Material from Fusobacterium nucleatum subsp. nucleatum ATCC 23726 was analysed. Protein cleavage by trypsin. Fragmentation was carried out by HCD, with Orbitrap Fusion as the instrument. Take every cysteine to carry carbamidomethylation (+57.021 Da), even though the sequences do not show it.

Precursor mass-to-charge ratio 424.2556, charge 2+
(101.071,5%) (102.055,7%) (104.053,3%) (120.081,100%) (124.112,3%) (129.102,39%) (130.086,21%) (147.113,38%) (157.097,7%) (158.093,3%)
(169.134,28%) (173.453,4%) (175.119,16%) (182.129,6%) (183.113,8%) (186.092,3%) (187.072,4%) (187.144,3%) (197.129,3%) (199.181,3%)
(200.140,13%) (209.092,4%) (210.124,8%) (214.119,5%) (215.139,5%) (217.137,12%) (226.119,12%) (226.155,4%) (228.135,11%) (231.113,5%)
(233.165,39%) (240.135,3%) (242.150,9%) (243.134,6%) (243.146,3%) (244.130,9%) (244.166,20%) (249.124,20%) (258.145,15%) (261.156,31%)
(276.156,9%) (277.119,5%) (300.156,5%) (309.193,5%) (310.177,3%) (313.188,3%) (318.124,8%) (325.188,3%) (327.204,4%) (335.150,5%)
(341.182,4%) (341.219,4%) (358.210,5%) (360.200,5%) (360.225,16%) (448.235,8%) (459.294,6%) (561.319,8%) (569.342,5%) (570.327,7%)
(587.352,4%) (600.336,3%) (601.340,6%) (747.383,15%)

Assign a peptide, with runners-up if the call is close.
FIQVVNK
Probability correct: 99%

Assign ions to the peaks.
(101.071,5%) [Q immonium] (102.055,7%) [?] (104.053,3%) [?] (120.081,100%) [F immonium] (124.112,3%) [?] (129.102,39%) [y1-H2O] (130.086,21%) [y1-NH3] (147.113,38%) [y1] (157.097,7%) [?] (158.093,3%) [?]
(169.134,28%) [?] (173.453,4%) [?] (175.119,16%) [?] (182.129,6%) [?] (183.113,8%) [?] (186.092,3%) [?] (187.072,4%) [?] (187.144,3%) [?] (197.129,3%) [?] (199.181,3%) [?]
(200.140,13%) [int(QV-CO)] (209.092,4%) [?] (210.124,8%) [?] (214.119,5%) [int(VN)] (215.139,5%) [?] (217.137,12%) [?] (226.119,12%) [?] (226.155,4%) [?] (228.135,11%) [int(QV)] (231.113,5%) [?]
(233.165,39%) [a2] (240.135,3%) [?] (242.150,9%) [int(IQ)] (243.134,6%) [?] (243.146,3%) [b2-H2O] (244.130,9%) [y2-NH3] (244.166,20%) [?] (249.124,20%) [?] (258.145,15%) [?] (261.156,31%) [b2]
(276.156,9%) [?] (277.119,5%) [?] (300.156,5%) [?] (309.193,5%) [?] (310.177,3%) [?] (313.188,3%) [int(VVN)] (318.124,8%) [?] (325.188,3%) [?] (327.204,4%) [int(QVV)] (335.150,5%) [?]
(341.182,4%) [?] (341.219,4%) [int(IQV)] (358.210,5%) [?] (360.200,5%) [?] (360.225,16%) [y3] (448.235,8%) [?] (459.294,6%) [y4] (561.319,8%) [?] (569.342,5%) [b5-H2O] (570.327,7%) [b5-NH3]
(587.352,4%) [b5] (600.336,3%) [?] (601.340,6%) [?] (747.383,15%) [?]

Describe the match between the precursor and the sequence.
The expected m/z is 424.2554, making the error +0.4 ppm.

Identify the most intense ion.
m/z 120.081 is assigned as F immonium, that is, the immonium ion of phenylalanine.

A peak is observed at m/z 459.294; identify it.
The identity of the m/z 459.294 peak is y4: the last 4 residues (VVNK), charge 1+.